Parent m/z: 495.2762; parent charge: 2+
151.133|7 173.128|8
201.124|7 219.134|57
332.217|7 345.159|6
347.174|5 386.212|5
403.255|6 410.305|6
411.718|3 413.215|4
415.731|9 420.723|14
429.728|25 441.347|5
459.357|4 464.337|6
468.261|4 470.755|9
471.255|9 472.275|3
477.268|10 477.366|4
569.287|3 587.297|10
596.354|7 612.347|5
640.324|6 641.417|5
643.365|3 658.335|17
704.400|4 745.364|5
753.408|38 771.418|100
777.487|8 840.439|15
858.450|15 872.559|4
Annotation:
| m/z | ion |
|---|---|
| 201.124 | y2-18 |
| 219.134 | y2 |
| 332.217 | y3 |
| 386.212 | b7(2+) |
| 403.255 | y4 |
| 420.723 | b8-18(2+) |
| 429.728 | b8(2+) |
| 569.287 | b5-18 |
| 587.297 | b5 |
| 640.324 | b6-18 |
| 658.335 | b6 |
| 704.400 | y7 |
| 753.408 | b7-18 |
| 771.418 | b7 |
| 840.439 | b8-18 |
| 858.450 | b8 |
Rank 1: ERMGLAISL
Probability correct: 0.99
Mods: none; Elemental formula: C42H76N12O13S; Theoretical neutral mass: 988.5376 Da; Intensity explained: 70%; Bonds covered: 5 of 8; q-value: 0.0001; From protein: ATP-dependent RNA helicase DDX1 (DDX1, Q92499); Species: Homo sapiens; Precursor neutral mass: 988.538 Da

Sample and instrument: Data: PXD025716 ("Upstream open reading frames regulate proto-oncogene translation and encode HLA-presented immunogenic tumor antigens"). Origin (species): Homo sapiens. Conditions of this sample: material: CD34-enriched hematopoietic progenitor cells from mobilized blood; clinical group: benign (no hematological malignancy); extract: HLA class I peptides (W6/32 immunoaffinity); method: nano-LC-MS/MS, Orbitrap Fusion Lumos, CID, positive. Which protease was used? None; the peptides were measured undigested. Precursors were fragmented using CID.